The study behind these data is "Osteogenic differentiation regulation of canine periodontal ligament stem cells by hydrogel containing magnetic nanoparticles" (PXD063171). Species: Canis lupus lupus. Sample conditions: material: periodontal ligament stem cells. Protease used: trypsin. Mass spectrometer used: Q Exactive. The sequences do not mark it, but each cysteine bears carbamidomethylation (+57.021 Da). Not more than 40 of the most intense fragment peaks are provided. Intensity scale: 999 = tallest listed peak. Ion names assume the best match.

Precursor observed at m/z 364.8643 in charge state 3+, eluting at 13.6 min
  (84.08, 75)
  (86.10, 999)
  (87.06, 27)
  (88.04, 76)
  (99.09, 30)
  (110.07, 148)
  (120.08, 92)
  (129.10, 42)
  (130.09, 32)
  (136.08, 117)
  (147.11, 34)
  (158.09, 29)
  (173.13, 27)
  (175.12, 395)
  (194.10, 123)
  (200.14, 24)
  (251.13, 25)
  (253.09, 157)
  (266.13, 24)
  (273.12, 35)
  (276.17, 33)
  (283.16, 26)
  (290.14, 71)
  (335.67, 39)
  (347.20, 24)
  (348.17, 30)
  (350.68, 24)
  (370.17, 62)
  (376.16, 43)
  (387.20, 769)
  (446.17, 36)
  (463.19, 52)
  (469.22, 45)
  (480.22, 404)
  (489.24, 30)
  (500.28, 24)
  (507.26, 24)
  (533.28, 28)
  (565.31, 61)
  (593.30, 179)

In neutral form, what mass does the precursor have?
That works out to 1091.571 Da: (m/z − 1.00728) × 3.

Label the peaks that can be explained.
y1 +R at 175.12, y2 +D at 290.14, y3 +P at 387.20, y3++ at 194.10, y4 +I at 500.28, b4 at 480.22, b5 +I at 593.30, y1-NH3 at 158.09, y2-NH3 at 273.12, y3-NH3 at 370.17, b3-NH3 at 348.17, b4-NH3 at 463.19, a1 at 87.06, a2 at 200.14, a5 at 565.31, HD internal at 253.09, imm L/I at 86.10, imm D at 88.04, imm H at 110.07

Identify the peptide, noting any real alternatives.
NIHDIIPDR, probability 0.99

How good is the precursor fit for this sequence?
The mass error is -1.2 ppm, as the calculated m/z is 364.8647.

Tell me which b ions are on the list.
b4 and b5.

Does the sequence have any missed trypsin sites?
Count: 0.